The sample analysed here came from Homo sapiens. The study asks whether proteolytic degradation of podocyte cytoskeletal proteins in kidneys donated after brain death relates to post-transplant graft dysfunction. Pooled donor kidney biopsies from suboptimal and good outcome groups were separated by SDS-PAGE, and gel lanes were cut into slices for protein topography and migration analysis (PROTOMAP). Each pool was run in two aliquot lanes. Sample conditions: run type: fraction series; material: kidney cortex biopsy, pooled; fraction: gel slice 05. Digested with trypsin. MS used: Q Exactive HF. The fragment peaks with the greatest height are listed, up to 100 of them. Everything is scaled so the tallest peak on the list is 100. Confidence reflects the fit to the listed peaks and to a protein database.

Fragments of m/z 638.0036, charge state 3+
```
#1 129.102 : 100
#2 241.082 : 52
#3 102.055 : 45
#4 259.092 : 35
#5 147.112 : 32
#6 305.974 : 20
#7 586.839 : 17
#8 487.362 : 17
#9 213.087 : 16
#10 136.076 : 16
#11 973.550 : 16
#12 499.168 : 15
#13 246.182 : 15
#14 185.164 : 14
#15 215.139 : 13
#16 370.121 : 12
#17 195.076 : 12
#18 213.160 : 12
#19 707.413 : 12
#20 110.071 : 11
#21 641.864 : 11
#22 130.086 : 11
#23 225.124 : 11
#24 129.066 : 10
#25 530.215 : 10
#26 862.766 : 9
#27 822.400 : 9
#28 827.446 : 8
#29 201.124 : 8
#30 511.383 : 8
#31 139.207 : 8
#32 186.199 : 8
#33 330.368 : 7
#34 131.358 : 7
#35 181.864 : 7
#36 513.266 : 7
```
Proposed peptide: (pyro)-QEEELQAKDEELLKVK
Reliability: firm
Alternative assignments: none
Elemental formula: C83H138N20O31 | Calculated mass: 1910.9837 Da | Error: +2.8 ppm | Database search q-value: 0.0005 | Protein match: Myosin-10 (MYH10, P35580) | Protein positions: 850-865 | Precursor neutral mass: 1910.989 Da | Order not fixed by the main ion series: Q1-E2, L5-Q6, A7-K8, D9-L12, L13-K14
Assignments: 147.112 (y1) | 246.182 (y2) | 487.362 (y4) | 973.550 (y8) | 586.839 (y10^2) | 707.413 (y12^2) | 241.082 (b2) | 370.121 (b3) | 499.168 (b4) | 129.102 (y1-H2O) | 130.086 (y1-NH3) | 641.864 (y11-H2O^2) | 827.446 (y14-H2O^2) | 213.087 (a2) | 102.055 (imm E)